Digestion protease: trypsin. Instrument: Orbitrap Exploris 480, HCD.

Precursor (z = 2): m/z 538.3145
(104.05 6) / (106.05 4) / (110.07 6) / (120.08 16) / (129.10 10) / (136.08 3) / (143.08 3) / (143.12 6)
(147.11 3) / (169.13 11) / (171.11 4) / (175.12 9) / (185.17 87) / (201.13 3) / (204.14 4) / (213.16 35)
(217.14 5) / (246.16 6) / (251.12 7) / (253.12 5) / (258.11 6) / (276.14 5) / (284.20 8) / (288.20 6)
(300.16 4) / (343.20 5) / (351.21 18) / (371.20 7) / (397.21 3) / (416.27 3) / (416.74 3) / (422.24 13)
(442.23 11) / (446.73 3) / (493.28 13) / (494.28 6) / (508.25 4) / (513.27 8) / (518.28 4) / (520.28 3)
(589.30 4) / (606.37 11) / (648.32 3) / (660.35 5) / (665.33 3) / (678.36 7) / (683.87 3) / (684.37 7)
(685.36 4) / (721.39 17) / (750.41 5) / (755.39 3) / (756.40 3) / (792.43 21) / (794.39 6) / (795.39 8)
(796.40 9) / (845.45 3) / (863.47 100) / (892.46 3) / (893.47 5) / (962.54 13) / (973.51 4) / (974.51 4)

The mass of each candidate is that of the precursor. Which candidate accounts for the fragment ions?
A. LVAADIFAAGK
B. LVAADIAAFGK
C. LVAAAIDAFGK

B, i.e. LVAADIAAFGK. Matched b and y fragment ions: 10 for A, 12 for B and 10 for C.

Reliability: 0.99
Peak assignments: y9 863.47 | a2 185.17 | b2 213.16 | y8 792.43 | y3 351.21 | y7 721.39 | immonium F 120.08 | y4 422.24 | y5 493.28 | y10 962.54 | y6 606.37 | y1-H2O 129.10 | b3 284.20 | internal AADI 371.20 | internal AAD 258.11 | internal VA-CO 143.12 | internal AFG 276.14 | y2 204.14 | internal VA 171.11 | internal ADI 300.16 | y9-H2O 845.45 | y1 147.11 | internal AA 143.08